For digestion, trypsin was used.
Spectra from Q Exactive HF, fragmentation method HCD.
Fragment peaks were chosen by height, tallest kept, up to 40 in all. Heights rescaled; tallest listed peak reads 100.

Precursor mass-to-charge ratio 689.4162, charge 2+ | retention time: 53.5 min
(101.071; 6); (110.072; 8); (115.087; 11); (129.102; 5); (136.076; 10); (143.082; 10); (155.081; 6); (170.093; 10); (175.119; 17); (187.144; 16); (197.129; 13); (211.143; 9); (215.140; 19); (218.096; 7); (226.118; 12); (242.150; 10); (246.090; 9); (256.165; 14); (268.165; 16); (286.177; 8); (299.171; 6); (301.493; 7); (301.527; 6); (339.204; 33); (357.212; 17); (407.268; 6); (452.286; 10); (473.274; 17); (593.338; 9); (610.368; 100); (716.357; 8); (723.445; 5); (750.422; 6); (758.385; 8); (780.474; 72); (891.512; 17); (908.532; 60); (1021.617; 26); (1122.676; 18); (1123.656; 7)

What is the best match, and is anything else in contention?
AALTLQGLPAGPLR, very strong, 99%

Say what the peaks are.
Imm-Q 101.071
a2 115.087
b2 143.082
internal GP 155.081
y1 175.119
internal LT-CO 187.144
internal LT-H2O 197.129
internal LP 211.143
internal LT 215.140
internal PAG 226.118
internal LQ 242.150
b3 256.165
internal GLP 268.165
internal ALT 286.177
internal LQG 299.171
b4-H2O 339.204
b4 357.212
b5-H2O 452.286
y6-NH3 593.338
y6 610.368
y7 723.445
y8 780.474
y9-NH3 891.512
y9 908.532
y10 1021.617

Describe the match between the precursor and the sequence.
A theoretical m/z of 689.4143 puts the error at +2.8 ppm.

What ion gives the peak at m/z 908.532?
Peak at m/z 908.532, assigned y9: the last 9 residues (QGLPAGPLR), charge 1+.